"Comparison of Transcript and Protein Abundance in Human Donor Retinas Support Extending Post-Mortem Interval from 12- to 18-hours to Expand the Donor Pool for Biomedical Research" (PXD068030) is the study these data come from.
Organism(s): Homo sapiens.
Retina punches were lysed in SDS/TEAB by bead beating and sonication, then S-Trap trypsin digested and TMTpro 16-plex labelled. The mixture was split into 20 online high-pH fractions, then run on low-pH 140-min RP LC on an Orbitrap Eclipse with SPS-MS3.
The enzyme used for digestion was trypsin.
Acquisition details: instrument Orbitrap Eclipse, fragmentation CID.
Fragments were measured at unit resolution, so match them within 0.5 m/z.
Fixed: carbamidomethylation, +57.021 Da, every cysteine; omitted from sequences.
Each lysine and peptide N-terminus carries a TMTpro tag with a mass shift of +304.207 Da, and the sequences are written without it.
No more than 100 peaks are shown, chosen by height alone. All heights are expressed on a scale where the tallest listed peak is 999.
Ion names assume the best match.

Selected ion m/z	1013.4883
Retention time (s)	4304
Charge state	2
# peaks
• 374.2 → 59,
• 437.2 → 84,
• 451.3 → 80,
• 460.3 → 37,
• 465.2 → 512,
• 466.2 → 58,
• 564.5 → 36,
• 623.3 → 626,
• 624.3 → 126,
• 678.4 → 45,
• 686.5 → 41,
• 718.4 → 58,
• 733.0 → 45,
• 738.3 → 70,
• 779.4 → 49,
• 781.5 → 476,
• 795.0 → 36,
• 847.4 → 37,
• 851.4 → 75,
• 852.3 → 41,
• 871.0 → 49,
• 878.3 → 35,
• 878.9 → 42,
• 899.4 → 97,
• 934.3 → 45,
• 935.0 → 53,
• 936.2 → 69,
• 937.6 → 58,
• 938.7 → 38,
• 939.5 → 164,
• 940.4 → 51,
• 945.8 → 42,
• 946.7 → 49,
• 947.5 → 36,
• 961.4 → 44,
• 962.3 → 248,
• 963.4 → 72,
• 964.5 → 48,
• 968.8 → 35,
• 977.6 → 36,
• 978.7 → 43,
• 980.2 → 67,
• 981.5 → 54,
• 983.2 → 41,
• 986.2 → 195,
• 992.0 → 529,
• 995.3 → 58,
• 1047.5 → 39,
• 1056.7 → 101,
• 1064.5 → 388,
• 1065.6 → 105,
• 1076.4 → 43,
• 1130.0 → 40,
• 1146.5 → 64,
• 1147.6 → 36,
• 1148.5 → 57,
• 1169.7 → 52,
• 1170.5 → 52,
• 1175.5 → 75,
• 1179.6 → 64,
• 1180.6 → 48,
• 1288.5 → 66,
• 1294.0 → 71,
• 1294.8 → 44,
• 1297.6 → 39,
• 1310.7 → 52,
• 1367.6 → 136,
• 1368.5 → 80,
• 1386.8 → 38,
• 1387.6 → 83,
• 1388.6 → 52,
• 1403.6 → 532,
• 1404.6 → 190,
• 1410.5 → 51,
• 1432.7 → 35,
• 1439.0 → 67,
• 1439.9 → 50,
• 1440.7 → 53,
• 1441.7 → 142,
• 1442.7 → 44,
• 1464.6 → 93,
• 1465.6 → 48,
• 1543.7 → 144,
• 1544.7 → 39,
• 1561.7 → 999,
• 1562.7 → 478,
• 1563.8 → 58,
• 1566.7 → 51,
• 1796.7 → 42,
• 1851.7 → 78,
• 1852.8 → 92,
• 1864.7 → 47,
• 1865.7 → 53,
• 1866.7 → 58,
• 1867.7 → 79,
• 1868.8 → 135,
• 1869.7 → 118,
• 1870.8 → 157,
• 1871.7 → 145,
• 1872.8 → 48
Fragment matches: {"437.2": "a1", "460.3": "y4", "465.2": "b1", "466.2": "b1 iso1", "623.3": "y5", "624.3": "y5 iso1", "738.3": "y6", "781.5": "y14 2+", "847.4": "b5", "851.4": "y7", "852.3": "y7 iso1", "962.3": "b6", "963.4": "b6 iso1", "1047.5": "y9-NH3", "1064.5": "y9", "1065.6": "y9 iso1", "1076.4": "b7", "1175.5": "b8", "1179.6": "y10", "1180.6": "y10 iso1", "1288.5": "b9", "1367.6": "y12", "1368.5": "y12 iso1", "1403.6": "b10", "1404.6": "b10 iso1", "1464.6": "y13", "1465.6": "y13 iso1", "1543.7": "y14-H2O", "1561.7": "y14", "1562.7": "y14 iso1", "1566.7": "b11"}
Top hit: CPPGMDNVLDYGLDR
Probability correct: 0.99
Other possibilities: n/a
Modifications: only the fixed ones
Formula: C80[13C]7H137N21[15N]2O28S2
Bond coverage: 10 of 14
Protein match: Regulator of G-protein signaling 9 (RGS9, O75916)
Residues: 193-207
Protein's organism: Homo sapiens